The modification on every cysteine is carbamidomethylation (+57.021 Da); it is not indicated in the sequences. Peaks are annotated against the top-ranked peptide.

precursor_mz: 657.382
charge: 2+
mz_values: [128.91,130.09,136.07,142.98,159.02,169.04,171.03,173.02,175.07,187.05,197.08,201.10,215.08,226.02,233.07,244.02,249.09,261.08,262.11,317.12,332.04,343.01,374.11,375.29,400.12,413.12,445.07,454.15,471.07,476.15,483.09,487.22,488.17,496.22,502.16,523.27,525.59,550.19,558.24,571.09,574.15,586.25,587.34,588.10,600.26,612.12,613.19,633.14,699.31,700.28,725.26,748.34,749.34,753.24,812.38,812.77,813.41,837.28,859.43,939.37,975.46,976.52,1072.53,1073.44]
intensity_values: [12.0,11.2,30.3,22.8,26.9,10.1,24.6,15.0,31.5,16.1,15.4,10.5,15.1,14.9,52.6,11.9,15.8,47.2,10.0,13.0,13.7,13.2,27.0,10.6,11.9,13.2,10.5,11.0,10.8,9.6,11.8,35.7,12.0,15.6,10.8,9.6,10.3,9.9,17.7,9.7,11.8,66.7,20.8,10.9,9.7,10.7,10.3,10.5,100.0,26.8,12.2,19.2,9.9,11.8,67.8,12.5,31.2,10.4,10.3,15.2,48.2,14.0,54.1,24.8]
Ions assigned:
mz,ion
136.07,imm. Y
142.98,a2
171.03,b2
175.07,y1
400.12,y4
487.22,y5
488.17,y5 isotope
502.16,b5
586.25,y6
587.34,y6 isotope
699.31,y7
700.28,y7 isotope
812.38,y8
975.46,y9
976.52,y9 isotope
1072.53,y10
1073.44,y10 isotope
Candidates, best first:
- GLAPYIIVSAGPR (very strong)
Mods: none; Elemental formula: C61H100N16O16; Intensity explained: 46%; Bond coverage: 9 of 12; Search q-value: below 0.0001; Organism: Trichodesmium erythraeum; Observed mass: 1312.749 Da; Order not fixed by the main ion series: G1-L2, A10-P12

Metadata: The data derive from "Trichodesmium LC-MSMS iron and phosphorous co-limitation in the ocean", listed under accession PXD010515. The sample was sourced from Trichodesmium erythraeum IMS101. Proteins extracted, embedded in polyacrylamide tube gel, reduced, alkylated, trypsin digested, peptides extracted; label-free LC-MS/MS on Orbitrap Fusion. The sample: strain: IMS101. Proteolysis: trypsin. The measurements were made on Orbitrap Fusion. Fragments were measured at unit resolution, so match them within 0.5 m/z.